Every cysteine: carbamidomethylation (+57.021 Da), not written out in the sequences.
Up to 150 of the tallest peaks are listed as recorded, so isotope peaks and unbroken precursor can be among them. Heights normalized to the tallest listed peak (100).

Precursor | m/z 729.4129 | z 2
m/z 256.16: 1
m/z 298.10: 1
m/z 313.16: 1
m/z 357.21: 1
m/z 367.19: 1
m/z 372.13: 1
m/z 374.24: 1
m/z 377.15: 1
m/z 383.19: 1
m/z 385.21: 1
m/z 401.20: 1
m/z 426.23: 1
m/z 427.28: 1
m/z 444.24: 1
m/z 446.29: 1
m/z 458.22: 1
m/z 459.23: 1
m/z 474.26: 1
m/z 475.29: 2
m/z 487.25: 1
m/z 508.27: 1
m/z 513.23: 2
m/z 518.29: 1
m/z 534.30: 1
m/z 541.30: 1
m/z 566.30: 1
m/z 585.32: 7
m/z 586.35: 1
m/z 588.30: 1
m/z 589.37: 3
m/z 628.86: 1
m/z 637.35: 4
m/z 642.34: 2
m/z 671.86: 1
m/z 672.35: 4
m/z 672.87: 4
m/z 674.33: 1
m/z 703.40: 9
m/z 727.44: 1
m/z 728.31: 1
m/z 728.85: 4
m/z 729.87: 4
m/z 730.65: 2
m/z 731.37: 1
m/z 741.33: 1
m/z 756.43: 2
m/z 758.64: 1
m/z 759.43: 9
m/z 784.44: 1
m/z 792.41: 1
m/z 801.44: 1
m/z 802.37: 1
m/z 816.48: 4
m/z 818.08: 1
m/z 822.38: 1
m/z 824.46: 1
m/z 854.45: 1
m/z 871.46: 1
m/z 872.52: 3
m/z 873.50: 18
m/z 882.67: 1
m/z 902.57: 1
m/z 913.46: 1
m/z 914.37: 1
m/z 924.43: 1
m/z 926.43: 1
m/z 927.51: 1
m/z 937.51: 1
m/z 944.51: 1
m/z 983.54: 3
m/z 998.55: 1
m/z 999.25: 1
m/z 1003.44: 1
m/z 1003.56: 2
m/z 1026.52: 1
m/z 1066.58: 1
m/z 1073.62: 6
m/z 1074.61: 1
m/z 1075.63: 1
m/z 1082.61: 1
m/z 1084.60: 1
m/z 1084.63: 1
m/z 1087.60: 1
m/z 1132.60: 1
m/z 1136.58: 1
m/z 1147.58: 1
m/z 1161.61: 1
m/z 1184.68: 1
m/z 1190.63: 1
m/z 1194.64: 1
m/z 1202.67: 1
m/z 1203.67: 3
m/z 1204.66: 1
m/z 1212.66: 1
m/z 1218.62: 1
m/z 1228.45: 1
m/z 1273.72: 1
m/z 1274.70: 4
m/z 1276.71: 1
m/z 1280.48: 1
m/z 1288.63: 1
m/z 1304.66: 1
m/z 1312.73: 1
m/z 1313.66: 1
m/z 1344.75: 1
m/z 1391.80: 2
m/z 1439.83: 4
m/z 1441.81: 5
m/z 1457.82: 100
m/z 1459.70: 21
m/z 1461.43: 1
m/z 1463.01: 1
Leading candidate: LAAEK(+72.02)GIDLTQVK
Match probability: 0.90
Formula: C64H112N16O22
Monoisotopic mass: 1456.8137 Da
Share of listed intensity explained: 58%
Backbone bonds with an ion: 10 of 12
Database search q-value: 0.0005
Source protein: Dihydrolipoyllysine-residue acetyltransferase component of pyruvate dehydrogenase complex, mitochondrial (Dlat, Q8BMF4)
Location: 359-371
Organism: Mus musculus
Order not shown by the fragments: D8-L9, V12-K13
Peaks accounted for: 256.16 (b3), 313.16 (b6-NH3²⁺), 357.21 (y3-NH3), 367.19 (b4-H2O), 374.24 (y3), 383.19 (int(AEK(+72.02)-H2O)), 385.21 (b4), 401.20 (int(AEK(+72.02))), 475.29 (y4), 534.30 (b10-NH3²⁺), 585.32 (b5), 637.35 (y11²⁺), 642.34 (b6), 672.87 (y12²⁺), 703.40 (y6), 816.48 (y7), 873.50 (y8), 983.54 (b9), 1066.58 (b10-H2O), 1073.62 (y9), 1084.60 (b10), 1184.68 (y10-H2O), 1194.64 (b11-H2O), 1202.67 (y10), 1212.66 (b11), 1273.72 (y11), 1344.75 (y12), 1457.82 (p)

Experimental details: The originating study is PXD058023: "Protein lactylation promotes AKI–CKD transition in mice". The sample was taken from Mus musculus. Protein cleavage by trypsin. Mass spectrometer: timsTOF Pro. Charge deconvolution was applied to those fragments whose charge was readable.